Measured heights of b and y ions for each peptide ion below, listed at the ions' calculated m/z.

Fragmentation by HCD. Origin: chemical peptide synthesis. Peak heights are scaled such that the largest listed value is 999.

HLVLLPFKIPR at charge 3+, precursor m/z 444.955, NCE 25
[
175.119 : 33 = y1
193.132 : 5 = y3^2
232.155 : 5 = b4^2
251.150 : 365 = b2
257.179 : 78 = y4^2
272.172 : 157 = y2
288.697 : 21 = b5^2
330.713 : 20 = y5^2
337.223 : 75 = b6^2
350.219 : 126 = b3
379.240 : 999 = y6^2
385.256 : 330 = y3
435.782 : 144 = y7^2
463.303 : 595 = b4
474.805 : 7 = b8^2
492.324 : 85 = y8^2
513.351 : 488 = y4
531.347 : 27 = b9^2
541.858 : 546 = y9^2
576.387 : 744 = b5
598.400 : 406 = y10^2
660.419 : 310 = y5
673.440 : 13 = b6
757.472 : 539 = y6
820.508 : 77 = b7
870.556 : 37 = y7
948.603 : 9 = b8
983.640 : 23 = y8
]

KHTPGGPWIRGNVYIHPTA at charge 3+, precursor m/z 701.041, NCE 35
[
191.103 : 229 = y2
266.161 : 364 = b2
288.155 : 999 = y3
367.209 : 186 = b3
425.214 : 136 = y4
431.222 : 17 = b8^2
457.740 : 17 = y8^2
700.881 : 223 = b13^2
782.413 : 88 = b14^2
800.430 : 20 = y7
838.955 : 65 = b15^2
867.957 : 141 = y16^2
907.484 : 61 = b16^2
918.481 : 70 = y17^2
987.011 : 33 = y18^2
]

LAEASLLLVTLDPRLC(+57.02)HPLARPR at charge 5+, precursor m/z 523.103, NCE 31
[
175.119 : 20 = y1
185.128 : 49 = b2
314.171 : 32 = b3
355.227 : 65 = y6^2
385.208 : 20 = b4
458.263 : 999 = y11^3
472.240 : 38 = b5
496.605 : 13 = y12^3
534.300 : 48 = y13^3
567.982 : 359 = y14^3
585.324 : 70 = b6
601.005 : 483 = y15^3
638.700 : 276 = y16^3
676.395 : 59 = y17^3
686.891 : 94 = y11^2
698.408 : 80 = b7
709.447 : 24 = y6
743.100 : 15 = y19^3
811.492 : 22 = b8
851.470 : 46 = y14^2
]

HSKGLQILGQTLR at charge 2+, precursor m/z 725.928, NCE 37
[
175.119 : 436 = y1
225.098 : 803 = b2
288.203 : 62 = y2
353.193 : 49 = b3
523.299 : 59 = b5
574.331 : 395 = y5
613.883 : 62 = y11^2
651.357 : 75 = b6
657.399 : 61 = y12^2
687.415 : 513 = y6
800.499 : 372 = y7
928.557 : 386 = y8
1041.641 : 180 = y9
1098.663 : 999 = y10
1226.758 : 585 = y11
1313.790 : 472 = y12
]

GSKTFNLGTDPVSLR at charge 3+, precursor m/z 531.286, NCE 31
[
145.061 : 15 = b2
175.119 : 102 = y1
273.156 : 28 = b3
286.182 : 373 = y5^2
288.203 : 17 = y2
318.161 : 29 = b6^2
343.695 : 34 = y6^2
374.203 : 97 = b4
375.235 : 237 = y3
474.303 : 157 = y4
521.272 : 52 = b5
571.356 : 999 = y5
635.315 : 187 = b6
686.383 : 166 = y6
748.399 : 67 = b7
787.431 : 103 = y7
805.420 : 41 = b8
844.452 : 127 = y8
1021.495 : 50 = b10
]

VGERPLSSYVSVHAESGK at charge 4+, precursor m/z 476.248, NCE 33
[
147.113 : 800 = y1
157.097 : 137 = b2
204.134 : 136 = y2
270.150 : 58 = b5^2
291.166 : 260 = y3
314.656 : 609 = y6^2
326.692 : 48 = b6^2
364.190 : 187 = y7^2
407.706 : 369 = y8^2
413.725 : 52 = b8^2
420.209 : 310 = y4
442.241 : 121 = b4
457.241 : 406 = y9^2
491.246 : 763 = y5
495.256 : 83 = b9^2
538.772 : 134 = y10^2
539.618 : 71 = y15^3
582.288 : 55 = y11^2
582.632 : 126 = y16^3
601.639 : 774 = y17^3
625.804 : 94 = y12^2
628.305 : 835 = y6
652.378 : 112 = b6
706.370 : 50 = b13^2
727.373 : 798 = y7
739.410 : 76 = b7
814.405 : 999 = y8
826.442 : 97 = b8
873.444 : 54 = y16^2
913.474 : 318 = y9
989.505 : 184 = b9
1076.537 : 138 = y10
1175.605 : 228 = b11
]

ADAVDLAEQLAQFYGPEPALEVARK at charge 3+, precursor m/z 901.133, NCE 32
[
147.113 : 12 = y1
187.071 : 412 = b2
258.108 : 999 = b3
303.214 : 53 = y2
357.177 : 132 = b4
374.251 : 76 = y3
472.204 : 126 = b5
473.319 : 128 = y4
555.319 : 87 = y10^2
583.830 : 120 = y11^2
585.288 : 88 = b6
602.362 : 124 = y5
656.325 : 87 = b7
665.362 : 67 = y12^2
715.446 : 91 = y6
738.896 : 68 = y13^2
785.368 : 32 = b8
786.483 : 35 = y7
802.925 : 55 = y14^2
838.444 : 133 = y15^2
883.536 : 542 = y8
894.986 : 81 = y16^2
913.426 : 47 = b9
959.015 : 115 = y17^2
1012.579 : 34 = y9
1023.536 : 126 = y18^2
1026.510 : 37 = b10
1059.055 : 211 = y19^2
1109.631 : 336 = y10
1115.597 : 92 = y20^2
1166.653 : 601 = y11
1173.110 : 199 = y21^2
1222.645 : 42 = y22^2
1225.606 : 15 = b12
1258.163 : 19 = y23^2
1329.716 : 376 = y12
1476.785 : 230 = y13
1604.843 : 93 = y14
1675.880 : 101 = y15
]

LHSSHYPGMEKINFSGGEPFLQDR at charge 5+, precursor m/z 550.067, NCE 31
[
175.119 : 181 = y1
209.606 : 13 = y3^2
251.150 : 210 = b2
266.148 : 93 = y4^2
281.640 : 33 = b5^2
290.146 : 98 = y2
338.182 : 19 = b3
363.172 : 106 = b6^2
388.208 : 388 = y6^2
418.204 : 708 = y3
440.209 : 36 = b8^2
505.729 : 16 = b9^2
531.289 : 999 = y4
562.273 : 152 = b5
570.251 : 36 = b10^2
614.958 : 112 = b17^3
634.298 : 40 = b11^2
657.972 : 158 = b18^3
678.357 : 353 = y5
690.323 : 47 = b19^3
725.337 : 235 = b6
747.862 : 40 = b13^2
775.410 : 125 = y6
821.396 : 29 = b14^2
893.422 : 29 = b16^2
921.933 : 78 = b17^2
986.455 : 103 = b18^2
1010.451 : 17 = b9
1139.494 : 29 = b10
1248.584 : 28 = y22^2
]

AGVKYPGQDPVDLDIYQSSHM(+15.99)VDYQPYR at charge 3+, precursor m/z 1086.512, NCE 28
[
175.119 : 165 = y1
228.134 : 91 = b3
356.229 : 369 = b4
435.235 : 267 = y3
519.293 : 999 = b5
563.294 : 70 = y4
612.777 : 37 = y9^2
699.809 : 40 = y11^2
726.357 : 432 = y5
728.359 : 56 = b14^2
801.425 : 48 = b8
841.384 : 164 = y6
845.370 : 51 = y13^2
901.912 : 45 = y14^2
916.452 : 137 = b9
940.452 : 147 = y7
1015.967 : 42 = y16^2
1171.542 : 191 = y19^2
1224.547 : 63 = y9
1227.600 : 57 = b12
1321.595 : 28 = y22^2
1370.121 : 193 = y23^2
1398.611 : 78 = y11
1451.653 : 31 = y24^2
1526.669 : 42 = y12
]

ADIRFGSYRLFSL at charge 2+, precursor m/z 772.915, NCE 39
[
132.102 : 49 = y1
187.071 : 33 = b2
219.134 : 100 = y2
300.155 : 14 = b3
366.202 : 13 = y3
456.257 : 43 = b4
533.775 : 49 = b9^2
590.317 : 8 = b10^2
603.325 : 7 = b5
623.341 : 711 = y10^2
635.388 : 13 = y5
663.851 : 7 = b11^2
679.883 : 999 = y11^2
707.367 : 28 = b12^2
737.396 : 7 = y12^2
747.378 : 39 = b7
798.451 : 23 = y6
885.483 : 29 = y7
910.442 : 23 = b8
942.504 : 125 = y8
1089.573 : 268 = y9
]

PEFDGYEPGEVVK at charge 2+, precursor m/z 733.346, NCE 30
[
147.113 : 141 = y1
227.103 : 999 = b2
246.181 : 153 = y2
345.250 : 108 = y3
374.171 : 195 = b3
474.292 : 16 = y4
489.198 : 292 = b4
531.314 : 30 = y5
546.219 : 39 = b5
620.298 : 15 = y11^2
628.366 : 800 = y6
684.820 : 7 = y12^2
709.283 : 63 = b6
757.409 : 171 = y7
838.325 : 162 = b7
920.472 : 90 = y8
977.494 : 296 = y9
992.400 : 13 = b9
1092.521 : 236 = y10
1121.442 : 68 = b10
1220.511 : 47 = b11
1239.589 : 416 = y11
1319.579 : 13 = b12
1368.632 : 114 = y12
]